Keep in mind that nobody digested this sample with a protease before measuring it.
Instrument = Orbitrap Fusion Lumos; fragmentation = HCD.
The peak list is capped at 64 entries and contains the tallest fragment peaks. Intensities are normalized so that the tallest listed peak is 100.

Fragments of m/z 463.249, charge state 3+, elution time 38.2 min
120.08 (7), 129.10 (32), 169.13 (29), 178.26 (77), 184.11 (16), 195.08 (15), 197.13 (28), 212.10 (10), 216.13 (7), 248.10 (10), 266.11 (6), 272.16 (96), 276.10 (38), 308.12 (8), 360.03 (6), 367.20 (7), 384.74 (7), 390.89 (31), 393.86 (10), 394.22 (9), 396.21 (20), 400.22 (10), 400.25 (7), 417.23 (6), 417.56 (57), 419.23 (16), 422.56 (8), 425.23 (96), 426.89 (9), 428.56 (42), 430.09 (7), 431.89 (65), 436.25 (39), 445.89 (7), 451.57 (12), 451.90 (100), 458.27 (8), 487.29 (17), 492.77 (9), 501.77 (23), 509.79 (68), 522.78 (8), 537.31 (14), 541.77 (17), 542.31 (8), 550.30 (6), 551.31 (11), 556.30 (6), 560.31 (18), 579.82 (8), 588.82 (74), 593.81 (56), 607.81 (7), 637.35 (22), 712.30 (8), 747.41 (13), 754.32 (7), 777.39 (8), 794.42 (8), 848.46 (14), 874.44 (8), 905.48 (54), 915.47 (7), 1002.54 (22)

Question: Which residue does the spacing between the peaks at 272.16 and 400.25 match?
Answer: The step is 128.09; lysine (K) has residue mass 128.09 and matches it.

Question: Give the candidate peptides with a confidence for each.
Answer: NPGTFRDLSKPVG, 99%

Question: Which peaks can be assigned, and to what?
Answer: 272.16 = y3, 425.23 = y12+++, 588.82 = y11++, 509.79 = y9++, 436.25 = y8++, 637.35 = y12++, 560.31 = y10++, 487.29 = y5, 184.11 = a2, 195.08 = b2-NH3, 551.31 = y10-H2O++, 212.10 = b2, 579.82 = y11-H2O++, 120.08 = Imm-F, 400.25 = y4